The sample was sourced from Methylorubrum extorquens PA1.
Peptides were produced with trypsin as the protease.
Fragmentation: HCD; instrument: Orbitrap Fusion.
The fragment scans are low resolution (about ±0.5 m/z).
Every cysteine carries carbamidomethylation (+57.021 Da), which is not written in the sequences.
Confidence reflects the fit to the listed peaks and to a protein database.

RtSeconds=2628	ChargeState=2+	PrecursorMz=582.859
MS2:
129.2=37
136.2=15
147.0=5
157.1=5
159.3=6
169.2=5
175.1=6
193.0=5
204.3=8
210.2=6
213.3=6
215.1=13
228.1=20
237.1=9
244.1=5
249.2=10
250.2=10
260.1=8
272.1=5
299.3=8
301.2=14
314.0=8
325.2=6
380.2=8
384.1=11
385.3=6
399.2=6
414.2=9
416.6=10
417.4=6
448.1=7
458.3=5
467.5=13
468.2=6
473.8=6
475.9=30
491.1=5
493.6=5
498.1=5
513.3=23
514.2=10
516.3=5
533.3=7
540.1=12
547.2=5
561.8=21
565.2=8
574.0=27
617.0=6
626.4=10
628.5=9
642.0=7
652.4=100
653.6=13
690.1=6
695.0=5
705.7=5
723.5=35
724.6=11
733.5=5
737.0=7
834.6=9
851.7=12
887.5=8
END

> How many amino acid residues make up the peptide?
Residue count: 11.

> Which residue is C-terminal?
Arginine (R).

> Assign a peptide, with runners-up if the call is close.
* VDVKAPGIIPR (99%)

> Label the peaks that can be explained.
y6 = 652.4; y7 = 723.5; y9++ = 475.9; precursor-H2O++ = 574.0; b5 = 513.3; b2 = 215.1; y6 isotope = 653.6; y8 = 851.7; y7 isotope = 724.6; b5 isotope = 514.2; y8-NH3 = 834.6; a4 = 414.2; y10++ = 533.3; y1 = 175.1; y1-H2O = 157.1; y2 = 272.1

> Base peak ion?
For m/z 652.4, the assignment is y6: the last 6 residues (PGIIPR), charge 1+.

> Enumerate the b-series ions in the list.
b2 and b5.

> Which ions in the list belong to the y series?
y1, y2, y6, y7, y8, y9 and y10.